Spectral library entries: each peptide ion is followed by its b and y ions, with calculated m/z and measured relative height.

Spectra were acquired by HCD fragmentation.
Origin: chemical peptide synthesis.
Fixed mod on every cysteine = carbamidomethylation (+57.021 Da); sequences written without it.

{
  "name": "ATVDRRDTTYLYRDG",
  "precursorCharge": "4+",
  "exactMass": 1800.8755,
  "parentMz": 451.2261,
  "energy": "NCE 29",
  "peaks": [[173.092, 9, "b2"], [191.066, 3, "y2"], [255.619, 4, "y4^2"], [312.161, 4, "y5^2"], [347.167, 11, "y3"], [407.712, 9, "b7^2"], [458.236, 5, "b8^2"], [508.760, 49, "b9^2"], [510.231, 100, "y4"], [543.938, 9, "y13^3"], [576.288, 52, "b14^3"], [577.620, 10, "y14^3"], [590.291, 67, "b10^2"], [623.315, 35, "y5"], [646.833, 6, "b11^2"], [786.378, 3, "y6"]]
}

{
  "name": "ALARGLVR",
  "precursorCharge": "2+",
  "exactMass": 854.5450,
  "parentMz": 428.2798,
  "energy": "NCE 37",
  "peaks": [[175.119, 100, "y1"], [185.128, 49, "b2"], [235.148, 1, "b5^2"], [256.166, 4, "b3"], [274.187, 7, "y2"], [300.701, 5, "y5^2"], [336.219, 10, "y6^2"], [341.224, 2, "b7^2"], [387.271, 5, "y3"], [392.761, 6, "y7^2"], [412.267, 11, "b4"], [444.293, 55, "y4"], [469.288, 10, "b5"], [582.372, 38, "b6"], [600.394, 3, "y5"], [671.431, 2, "y6"], [681.441, 18, "b7"]]
}

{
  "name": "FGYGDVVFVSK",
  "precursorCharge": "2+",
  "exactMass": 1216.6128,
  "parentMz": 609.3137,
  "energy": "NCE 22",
  "peaks": [[147.113, 18, "y1"], [205.097, 66, "b2"], [234.145, 45, "y2"], [333.213, 14, "y3"], [368.160, 24, "b3"], [425.182, 6, "b4"], [480.282, 41, "y4"], [507.269, 79, "y9^2"], [540.209, 21, "b5"], [579.350, 34, "y5"], [678.419, 25, "y6"], [738.346, 15, "b7"], [793.445, 39, "y7"], [850.467, 100, "y8"], [984.483, 14, "b9"], [1013.530, 53, "y9"], [1070.552, 54, "y10"]]
}

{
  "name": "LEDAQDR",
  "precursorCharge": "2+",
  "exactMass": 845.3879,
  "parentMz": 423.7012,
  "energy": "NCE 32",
  "peaks": [[175.119, 29, "y1"], [243.134, 9, "b2"], [489.242, 42, "y4"], [604.269, 100, "y5"], [733.311, 49, "y6"]]
}

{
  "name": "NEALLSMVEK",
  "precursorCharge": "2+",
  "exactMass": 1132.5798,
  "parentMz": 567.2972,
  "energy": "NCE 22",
  "peaks": [[147.113, 32, "y1"], [244.093, 93, "b2"], [276.155, 6, "y2"], [315.130, 73, "b3"], [375.224, 4, "y3"], [410.236, 3, "y7^2"], [428.214, 37, "b4"], [506.264, 9, "y4"], [510.276, 4, "y9^2"], [541.298, 16, "b5"], [593.296, 55, "y5"], [628.330, 3, "b6"], [706.380, 86, "y6"], [819.464, 64, "y7"], [890.502, 100, "y8"]]
}

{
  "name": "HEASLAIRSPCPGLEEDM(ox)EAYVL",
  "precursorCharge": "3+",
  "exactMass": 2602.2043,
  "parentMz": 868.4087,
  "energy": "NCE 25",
  "peaks": [[231.170, 22, "y2"], [267.109, 11, "b2"], [439.746, 10, "b8^2"], [609.299, 7, "b6"], [611.803, 76, "b11^2"], [688.841, 13, "b13^2"], [745.383, 46, "b14^2"], [809.904, 40, "b15^2"], [874.425, 20, "b16^2"], [931.939, 42, "b17^2"], [1005.456, 19, "b18^2"], [1069.978, 20, "b19^2"], [1105.496, 100, "b20^2"], [1187.028, 63, "b21^2"], [1233.580, 9, "y22^2"], [1236.562, 9, "b22^2"]]
}

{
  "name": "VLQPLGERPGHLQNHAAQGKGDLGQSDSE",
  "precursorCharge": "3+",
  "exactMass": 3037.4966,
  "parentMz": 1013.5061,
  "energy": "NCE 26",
  "peaks": [[213.160, 75, "b2"], [235.092, 14, "y2"], [341.218, 63, "b3"], [437.151, 9, "y4"], [622.231, 25, "y6"], [735.316, 30, "y7"], [838.953, 11, "b15^2"], [871.390, 9, "y17^2"], [874.471, 14, "b16^2"], [893.520, 14, "b8"], [907.364, 15, "y9"], [974.019, 10, "b18^2"], [1092.480, 25, "y11"], [1152.601, 31, "b22^2"], [1209.143, 14, "b23^2"], [1291.576, 23, "y13"], [1349.650, 100, "y26^2"], [1362.613, 14, "y14"]]
}

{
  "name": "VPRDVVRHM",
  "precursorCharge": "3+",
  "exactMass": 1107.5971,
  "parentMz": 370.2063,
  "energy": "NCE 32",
  "peaks": [[150.058, 4, "y1"], [234.632, 1, "b4^2"], [287.117, 6, "y2"], [321.181, 1, "y5^2"], [353.230, 1, "b3"], [411.751, 7, "b7^2"], [443.218, 4, "y3"], [456.745, 2, "y7^2"], [468.257, 6, "b4"], [480.280, 1, "b8^2"], [505.272, 100, "y8^2"], [542.287, 4, "y4"], [567.325, 4, "b5"], [641.355, 3, "y5"], [666.393, 1, "b6"], [756.382, 6, "y6"], [822.494, 1, "b7"]]
}

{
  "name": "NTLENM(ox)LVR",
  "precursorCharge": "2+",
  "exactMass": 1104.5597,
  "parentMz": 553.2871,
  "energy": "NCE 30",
  "peaks": [[175.119, 24, "y1"], [216.098, 45, "b2"], [274.187, 11, "y2"], [324.679, 1, "y5^2"], [329.182, 9, "b3"], [387.271, 10, "y3"], [389.200, 1, "y6^2"], [445.742, 11, "y7^2"], [458.225, 3, "b4"], [496.266, 4, "y8^2"], [534.307, 8, "y4"], [572.267, 1, "b5"], [648.350, 46, "y5"], [777.392, 100, "y6"], [890.476, 78, "y7"]]
}